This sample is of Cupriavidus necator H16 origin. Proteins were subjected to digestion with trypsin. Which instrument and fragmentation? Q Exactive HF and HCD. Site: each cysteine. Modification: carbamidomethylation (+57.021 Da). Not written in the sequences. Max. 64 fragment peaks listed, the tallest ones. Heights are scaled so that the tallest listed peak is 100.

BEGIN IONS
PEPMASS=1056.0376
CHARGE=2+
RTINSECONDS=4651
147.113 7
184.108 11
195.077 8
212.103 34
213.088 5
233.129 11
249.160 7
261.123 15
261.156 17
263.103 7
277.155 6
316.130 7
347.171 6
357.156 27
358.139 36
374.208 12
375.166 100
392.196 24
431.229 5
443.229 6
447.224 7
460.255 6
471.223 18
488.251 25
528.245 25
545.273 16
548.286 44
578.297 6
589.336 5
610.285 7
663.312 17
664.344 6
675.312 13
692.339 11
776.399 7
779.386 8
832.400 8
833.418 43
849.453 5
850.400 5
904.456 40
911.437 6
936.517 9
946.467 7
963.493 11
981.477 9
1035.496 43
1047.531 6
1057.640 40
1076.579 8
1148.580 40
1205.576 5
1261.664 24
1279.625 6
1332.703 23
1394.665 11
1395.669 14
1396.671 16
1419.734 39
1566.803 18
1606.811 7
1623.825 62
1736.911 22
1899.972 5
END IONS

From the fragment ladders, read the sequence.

The precursor at m/z 1056.0376, charge 2+, has a neutral mass of 2110.061 Da.

y series (read from the C-terminus; start 19.018, water plus a proton):
y1 147.113: +128.095 = K
y2 261.156: +114.043 = N
y3 392.196: +131.040 = M
y? 548.286: +156.090 = a gap that may be R, or G + V (this step gives no order)
y? 663.312: +115.026 = D
y? 776.399: +113.087 = L/I
y? 833.418: +57.019 = G
y? 904.456: +71.038 = A
y? 1035.496: +131.040 = M
y? 1148.580: +113.084 = L/I
y? 1261.664: +113.084 = L/I
y? 1332.703: +71.039 = A
y? 1419.734: +87.031 = S
y? 1566.803: +147.069 = F
y? 1623.825: +57.022 = G
y? 1736.911: +113.086 = L/I
y? 1899.972: +163.061 = Y
MH+ - last y ion: 211.10 = a gap that may be N + P (this step gives no order)

Series: b; read from: N-terminus; start: a proton (1.007):
b2 212.103: +211.096 = a gap that may be N + P (this step gives no order)
b3 375.166: +163.063 = Y
b4 488.251: +113.085 = L/I
b5 545.273: +57.022 = G
b6 692.339: +147.066 = F
b? 963.493: +271.154 = an unassigned stretch
b? 1076.579: +113.086 = L/I

The steps fix {211.096}YLGFSALLMAGLD{156.090}MNK, where a mass stands for residues that they leave open. Mass does not tell L from I, so L stands for either.

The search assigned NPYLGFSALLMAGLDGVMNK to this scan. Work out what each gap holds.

Gap 211.096 -> NP (211.096)
Gap 156.090 -> GV (156.090)
The whole peptide comes to 2110.059 Da, against 2110.061 measured.

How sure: very strong
Peak annotations:
ion	m/z
b3	375.166
y16	1623.825
y5	548.286
y10	1035.496
y8	833.418
y11	1148.580
y9	904.456
y14	1419.734
b3-NH3	358.139
b2	212.103
b3-H2O	357.156
b4	488.251
b5-NH3	528.245
y3	392.196
y12	1261.664
y13	1332.703
y17	1736.911
b4-NH3	471.223
y15	1566.803
y6	663.312
y2	261.156
b5	545.273
int PY	261.123
b6-NH3	675.312
int PYL	374.208
int PY-CO	233.129
b9	963.493
a2	184.108
b6	692.339
b2-NH3	195.077
b8-H2O	832.400
b10	1076.579
y7	776.399
y1	147.113
int YL-CO	249.160
b9-NH3	946.467
y16-NH3	1606.811
a6	664.344
a4	460.255
int YL	277.155
a3	347.171
int PYLGF	578.297
parent-NH3++	1047.531
int PYLG	431.229
y18	1899.972